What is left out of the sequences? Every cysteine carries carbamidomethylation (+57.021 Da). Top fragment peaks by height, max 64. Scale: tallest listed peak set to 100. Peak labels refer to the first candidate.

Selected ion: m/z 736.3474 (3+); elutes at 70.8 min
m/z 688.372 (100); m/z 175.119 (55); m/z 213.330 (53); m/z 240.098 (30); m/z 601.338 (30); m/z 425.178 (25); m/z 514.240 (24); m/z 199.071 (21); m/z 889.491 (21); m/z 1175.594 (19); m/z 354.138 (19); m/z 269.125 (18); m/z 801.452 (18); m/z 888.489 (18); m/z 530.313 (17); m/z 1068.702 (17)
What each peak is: 175.12 y1 +R | 530.31 y4 +NLQ | 601.34 y5 +A | 688.37 y6 +S | 801.45 y7 +L | 888.49 y8 +S | 1175.59 y11 +ASE | 240.10 b2-18 | 354.14 b3-18 | 425.18 b4-18
Best hit: EQNAEQGFQASESLSANLQR
Probability correct: 90%
Modifications: none
Precursor mass error: -2.1 ppm
Precursor neutral mass: 2206.020 Da
Residues whose order the peaks leave open: E1-Q9, A10-E12, N17-Q19

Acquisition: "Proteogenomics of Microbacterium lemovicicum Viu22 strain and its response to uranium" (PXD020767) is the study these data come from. Organism: Microbacterium sp. LEw-1055. Proteins separated by SDS-PAGE, bands sliced and digested with trypsin; peptides analysed by nanoLC-MS/MS on a Q Exactive HF with a 180-min gradient. Sample details: strain: Viu22. The digest was prepared with trypsin. Spectra were acquired on Q Exactive HF.